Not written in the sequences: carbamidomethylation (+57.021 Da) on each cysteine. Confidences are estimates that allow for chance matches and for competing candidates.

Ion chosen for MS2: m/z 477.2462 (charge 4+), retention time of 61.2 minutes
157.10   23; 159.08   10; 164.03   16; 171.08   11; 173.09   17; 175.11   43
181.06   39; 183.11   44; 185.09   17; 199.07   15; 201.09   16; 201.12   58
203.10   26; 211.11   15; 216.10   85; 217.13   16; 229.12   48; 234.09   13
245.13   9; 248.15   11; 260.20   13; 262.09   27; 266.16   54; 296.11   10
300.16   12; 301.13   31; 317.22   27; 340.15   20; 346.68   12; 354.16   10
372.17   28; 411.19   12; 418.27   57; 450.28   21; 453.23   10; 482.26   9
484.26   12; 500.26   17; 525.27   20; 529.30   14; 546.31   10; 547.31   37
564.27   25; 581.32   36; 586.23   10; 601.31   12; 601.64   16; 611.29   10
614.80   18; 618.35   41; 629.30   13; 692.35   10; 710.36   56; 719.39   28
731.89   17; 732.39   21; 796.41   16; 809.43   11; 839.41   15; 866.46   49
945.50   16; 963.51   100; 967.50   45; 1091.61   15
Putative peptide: SQVEAYHKPFTAETGIK [very strong]
Formula: C86H132N22O27; Monoisotopic mass: 1904.9632 Da; Precursor mass error: -3.9 ppm; Share of listed intensity explained: 43%; Bond coverage: 12 of 16; Species: Ruegeria pomeroyi; Neutral mass: 1904.956 Da
Fragment assignments:
b2-NH3 199.07
y4-NH3(2+) 201.12
b2 216.10
y2 260.20
internal VEA 300.16
y3 317.22
internal AYH 372.17
y4 418.27
y9(2+) 482.26
internal AYHK 500.26
y5-H2O 529.30
y10(2+) 546.31
y5 547.31
y6 618.35
y7 719.39
y13(2+) 731.89
y13(2+) M+1 732.39
y14(2+) 796.41
y8 866.46
y9-H2O 945.50
y9 963.51
y10 1091.61

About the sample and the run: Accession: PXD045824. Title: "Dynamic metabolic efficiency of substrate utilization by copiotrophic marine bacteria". Species listed for the study: Alteromonas macleodii and Ruegeria pomeroyi DSS-3. Sample conditions: strain: DSS-3; material: cells; medium: acetate. Digestion enzyme: trypsin. What were the spectra measured on? Orbitrap Fusion.